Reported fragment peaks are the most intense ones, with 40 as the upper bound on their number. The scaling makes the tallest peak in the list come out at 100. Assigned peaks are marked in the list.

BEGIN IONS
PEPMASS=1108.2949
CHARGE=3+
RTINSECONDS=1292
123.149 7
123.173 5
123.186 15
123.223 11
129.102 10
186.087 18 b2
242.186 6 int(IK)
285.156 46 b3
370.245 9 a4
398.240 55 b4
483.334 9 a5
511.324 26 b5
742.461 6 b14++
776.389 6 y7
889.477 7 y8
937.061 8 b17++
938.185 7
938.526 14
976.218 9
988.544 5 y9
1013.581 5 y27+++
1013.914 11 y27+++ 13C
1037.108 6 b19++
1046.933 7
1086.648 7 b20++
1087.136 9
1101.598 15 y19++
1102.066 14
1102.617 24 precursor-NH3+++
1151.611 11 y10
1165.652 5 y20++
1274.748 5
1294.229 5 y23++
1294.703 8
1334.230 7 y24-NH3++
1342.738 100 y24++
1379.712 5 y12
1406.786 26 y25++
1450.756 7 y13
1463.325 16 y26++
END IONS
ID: GQVIIKPGTVKPHKNFKAEVYVLTKEEGGR 99%
Modified residues: none | Molecular formula: C151H248N42O42 | Explained intensity: 79% | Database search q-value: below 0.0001 | Protein: Elongation factor Tu (tuf, B2UQY9) | Position in protein: 290-319 | Observed mass: 3321.863 Da | Residues the ladder does not order: G1-Q2, G8-V10, P12-K14, N15-K17, T24-R30

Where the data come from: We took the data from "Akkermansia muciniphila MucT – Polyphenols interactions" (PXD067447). The sample derives from Akkermansia muciniphila ATCC BAA-835. Sample conditions: strain: MucT (ATCC BAA-835); material: cells; medium: basal medium; treatment: vehicle control; time: 21 h. Protease for the digest: trypsin. The peptide ions were fragmented by HCD; the mass spectrometer was Orbitrap Exploris 480.